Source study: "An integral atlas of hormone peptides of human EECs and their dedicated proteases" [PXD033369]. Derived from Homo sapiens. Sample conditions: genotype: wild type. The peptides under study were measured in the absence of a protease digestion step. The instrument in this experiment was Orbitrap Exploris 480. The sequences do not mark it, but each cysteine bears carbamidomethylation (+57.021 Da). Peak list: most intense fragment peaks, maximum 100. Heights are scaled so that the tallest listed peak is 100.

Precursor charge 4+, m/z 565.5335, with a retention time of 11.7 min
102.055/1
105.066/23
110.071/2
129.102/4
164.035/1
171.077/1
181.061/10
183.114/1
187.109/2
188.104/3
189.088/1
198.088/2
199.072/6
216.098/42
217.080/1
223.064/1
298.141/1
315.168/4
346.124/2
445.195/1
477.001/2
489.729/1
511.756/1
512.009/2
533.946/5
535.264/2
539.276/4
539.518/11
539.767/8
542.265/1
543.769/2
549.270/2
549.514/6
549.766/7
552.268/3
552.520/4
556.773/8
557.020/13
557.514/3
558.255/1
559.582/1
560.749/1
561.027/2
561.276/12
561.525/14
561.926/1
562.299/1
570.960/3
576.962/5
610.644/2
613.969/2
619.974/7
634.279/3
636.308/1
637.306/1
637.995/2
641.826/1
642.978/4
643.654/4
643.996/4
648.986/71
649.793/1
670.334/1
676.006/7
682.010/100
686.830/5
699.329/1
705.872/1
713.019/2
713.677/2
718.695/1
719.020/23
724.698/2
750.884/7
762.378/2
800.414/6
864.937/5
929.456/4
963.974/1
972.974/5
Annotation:
682.010  y17(3+)
648.986  y16(3+)
216.098  b2
561.525  precursor-NH3(4+) iso1
561.276  precursor-NH3(4+)
619.974  y15(3+)
750.884  y12(2+)
800.414  y13(2+)
199.072  b2-NH3
533.946  y13(3+)
686.830  y11(2+)
864.937  y14(2+)
972.974  y16(2+)
576.962  y14(3+)
315.168  b3
929.456  y15(2+)
634.279  y5
188.104  a2
110.071  immonium H
762.378  y6
198.088  b2-H2O
561.027  precursor-H2O(4+)
512.009  y17(4+) iso1
543.769  y18(4+)
346.124  int(SEE)
187.109  int(VS)
724.698  y18(3+)
102.055  immonium E
298.141  b3-NH3
636.308  y10(2+)
445.195  int(VSEE)
511.756  y17(4+)
489.729  y8(2+)
963.974  y16-H2O(2+)
558.255  y9(2+)
Potential peptides:
* SQVSEEVKTRHSEKSQRED | 99%
Calculated mass: 2258.0887 Da
Intensity explained: 64%
Backbone bonds with an ion: 13 of 18
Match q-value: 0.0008
Species: Homo sapiens